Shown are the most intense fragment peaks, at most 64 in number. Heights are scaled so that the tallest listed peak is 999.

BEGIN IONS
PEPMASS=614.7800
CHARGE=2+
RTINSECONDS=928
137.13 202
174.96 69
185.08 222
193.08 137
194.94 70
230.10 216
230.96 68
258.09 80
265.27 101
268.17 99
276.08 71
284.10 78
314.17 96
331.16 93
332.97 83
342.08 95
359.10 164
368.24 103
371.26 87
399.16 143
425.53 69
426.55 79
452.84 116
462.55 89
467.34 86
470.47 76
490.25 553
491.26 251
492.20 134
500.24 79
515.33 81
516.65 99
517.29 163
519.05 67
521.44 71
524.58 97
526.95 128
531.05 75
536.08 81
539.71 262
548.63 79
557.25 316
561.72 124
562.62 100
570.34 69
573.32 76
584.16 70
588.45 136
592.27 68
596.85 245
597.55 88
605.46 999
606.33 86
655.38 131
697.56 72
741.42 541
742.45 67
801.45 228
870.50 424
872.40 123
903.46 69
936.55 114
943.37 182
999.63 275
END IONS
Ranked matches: {"DNEEK(+8.01)DSAFR(+10.01)": 0.99}
Elemental formula: C37[13C]12H75N9[15N]6O21 | Calculated monoisotopic mass: 1227.5487 Da | Explained intensity: 34% | Bond coverage: 6 of 9 | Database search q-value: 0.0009 | Precursor neutral mass: 1227.545 Da | Residues the ladder does not order: K5-D6, S7-F9
Peak identities: 490.25 y4 | 741.42 y6 | 870.50 y7 | 557.25 y9^2+ | 999.63 y8 | 185.08 y1 | 230.10 b2 | 359.10 b3 | 314.17 y2-H2O | 342.08 b3-NH3 | 331.16 a3 | 371.26 y6^2+ | 500.24 y8^2+ | 742.45 y6 iso1

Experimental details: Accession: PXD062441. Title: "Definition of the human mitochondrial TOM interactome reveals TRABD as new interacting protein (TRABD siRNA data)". The sample analysed here came from Homo sapiens. SILAC-labelled HEK293 Flp-In T-REx cells, siRNA knockdown for 72 h, equal lysate amounts mixed, urea lysis, reduction/alkylation, tryptic in-solution digestion; Vanquish Neo UHPLC coupled to Orbitrap Ascend Tribrid. Experimental condition: strain: HEK293 Flp-In T-REx; material: whole cell lysate; medium: SILAC DMEM high glucose with 10% dialyzed FBS; time: 72 h after siRNA transfection; silac mix: TRABD siRNA versus non-targeting siRNA. Protease used: trypsin. Data were collected with HCD fragmentation on Orbitrap Ascend. Fragment tolerance: 0.5 m/z.